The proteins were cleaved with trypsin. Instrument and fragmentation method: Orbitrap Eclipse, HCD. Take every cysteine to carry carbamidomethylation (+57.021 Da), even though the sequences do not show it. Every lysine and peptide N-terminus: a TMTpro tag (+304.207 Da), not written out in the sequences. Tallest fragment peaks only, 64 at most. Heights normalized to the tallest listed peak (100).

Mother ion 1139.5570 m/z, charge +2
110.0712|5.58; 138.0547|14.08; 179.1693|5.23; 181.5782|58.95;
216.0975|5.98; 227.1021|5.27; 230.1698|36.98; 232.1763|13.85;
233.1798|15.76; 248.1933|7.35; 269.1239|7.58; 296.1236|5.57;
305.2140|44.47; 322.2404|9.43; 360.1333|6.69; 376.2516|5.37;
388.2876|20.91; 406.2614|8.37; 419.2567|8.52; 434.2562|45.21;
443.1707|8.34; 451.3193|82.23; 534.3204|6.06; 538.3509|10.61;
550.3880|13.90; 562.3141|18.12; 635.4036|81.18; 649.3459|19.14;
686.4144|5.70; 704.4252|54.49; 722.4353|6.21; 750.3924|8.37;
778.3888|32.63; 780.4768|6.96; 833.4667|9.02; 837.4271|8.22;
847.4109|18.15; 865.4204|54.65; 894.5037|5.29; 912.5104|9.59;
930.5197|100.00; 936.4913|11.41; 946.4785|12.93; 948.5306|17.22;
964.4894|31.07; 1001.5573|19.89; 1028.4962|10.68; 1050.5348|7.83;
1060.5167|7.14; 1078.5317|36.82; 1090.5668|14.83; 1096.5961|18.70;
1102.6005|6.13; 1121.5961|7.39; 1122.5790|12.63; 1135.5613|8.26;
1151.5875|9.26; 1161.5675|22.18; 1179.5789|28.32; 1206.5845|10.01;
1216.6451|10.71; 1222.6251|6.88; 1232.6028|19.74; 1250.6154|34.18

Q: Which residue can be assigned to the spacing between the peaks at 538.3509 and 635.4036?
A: The gap equals 97.0527 and corresponds to proline (P), which has a residue mass of 97.0528.

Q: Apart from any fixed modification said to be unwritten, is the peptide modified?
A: Yes, it bears phosphorylation on S12.

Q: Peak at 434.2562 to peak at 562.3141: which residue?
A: Subtraction gives 128.0579, which matches the residue mass of glutamine (Q) (128.0586).

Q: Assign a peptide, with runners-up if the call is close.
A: EQSESVNTAPES[Phospho]PSK
Confidence: firm, 99%

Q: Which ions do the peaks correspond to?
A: int. QS = 216.0975, int. PE = 227.1021, cleaved tag = 305.2140, a1 = 406.2614, b1 = 434.2562, y1 = 451.3193, a2 = 534.3204, y2 = 538.3509, b2 = 562.3141, y3 = 635.4036, b3 = 649.3459, y4-H3PO4 = 704.4252, a4 = 750.3924, b4 = 778.3888, y5-H3PO4 = 833.4667, a5 = 837.4271, b5-H2O = 847.4109, b5 = 865.4204, y6-H3PO4 = 930.5197, a6 = 936.4913, b6-H2O = 946.4785, b6 = 964.4894, y7-H3PO4 = 1001.5573, y6 = 1028.4962, a7 = 1050.5348, b7-H2O = 1060.5167, b7 = 1078.5317, precursor-H3PO4 2+ = 1090.5668, y8-H3PO4 = 1102.6005, a8 = 1151.5875, b8-H2O = 1161.5675, b8 = 1179.5789, y9-H3PO4 = 1216.6451, a9 = 1222.6251, b9-H2O = 1232.6028, b9 = 1250.6154

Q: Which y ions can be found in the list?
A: y1, y2, y3 and y6.

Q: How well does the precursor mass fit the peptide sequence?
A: Theory gives m/z 1139.5584; the error is then -1.2 ppm.

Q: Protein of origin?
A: BRCA1-associated protein (Brap, Q99MP8), residues 105 to 119.

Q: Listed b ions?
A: b1, b2, b3, b4, b5, b6, b7, b8 and b9.